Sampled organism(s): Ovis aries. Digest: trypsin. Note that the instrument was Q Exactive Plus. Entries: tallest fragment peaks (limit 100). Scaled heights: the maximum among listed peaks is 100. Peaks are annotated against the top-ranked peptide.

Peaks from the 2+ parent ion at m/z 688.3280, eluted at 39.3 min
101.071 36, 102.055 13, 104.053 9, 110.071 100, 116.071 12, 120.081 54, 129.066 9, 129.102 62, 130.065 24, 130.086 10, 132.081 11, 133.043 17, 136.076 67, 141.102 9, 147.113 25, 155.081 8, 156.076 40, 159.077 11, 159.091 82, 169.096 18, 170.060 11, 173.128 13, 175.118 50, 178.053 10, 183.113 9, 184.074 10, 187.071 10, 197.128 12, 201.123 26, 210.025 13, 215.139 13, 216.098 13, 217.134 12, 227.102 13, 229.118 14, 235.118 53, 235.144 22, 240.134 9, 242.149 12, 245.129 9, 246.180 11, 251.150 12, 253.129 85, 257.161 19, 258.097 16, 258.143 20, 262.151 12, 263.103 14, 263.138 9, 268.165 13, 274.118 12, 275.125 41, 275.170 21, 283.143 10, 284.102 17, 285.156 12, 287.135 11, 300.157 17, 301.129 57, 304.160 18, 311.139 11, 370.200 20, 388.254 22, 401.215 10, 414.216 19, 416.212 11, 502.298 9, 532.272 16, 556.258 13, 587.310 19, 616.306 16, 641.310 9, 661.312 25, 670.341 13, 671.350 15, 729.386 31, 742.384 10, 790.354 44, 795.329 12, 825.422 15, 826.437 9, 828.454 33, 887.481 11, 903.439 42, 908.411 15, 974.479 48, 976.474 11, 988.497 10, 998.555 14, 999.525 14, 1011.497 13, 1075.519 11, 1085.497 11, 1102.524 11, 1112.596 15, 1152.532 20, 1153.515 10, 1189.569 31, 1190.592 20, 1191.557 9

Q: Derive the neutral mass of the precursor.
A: With 1.00728 as the proton mass, (m/z − 1.00728) × 2 = 1374.641 Da.

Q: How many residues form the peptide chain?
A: Peptide length = 11 residues.

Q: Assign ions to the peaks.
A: Imm-W (159.091); y1 (175.118); y8 (974.479); y6 (790.354); y7 (903.439); Imm-Q (101.071); y10 (1189.569); y5 (661.312); y2 (304.160); y4 (532.272); Imm-E (102.055); b2 (274.118); y9-NH3 (1085.497); y9 (1102.524); y2-NH3 (287.135)

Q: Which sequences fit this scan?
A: WSQALEEVEER (0.99)

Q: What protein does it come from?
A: EF-hand domain-containing protein (JEQ12_014202, A0A836AK41), residues 399 to 409 (not unique: other genes encoding it, 1).

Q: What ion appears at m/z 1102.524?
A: Assignment for m/z 1102.524: y9, i.e. the last 9 residues (QALEEVEER), charge 1+.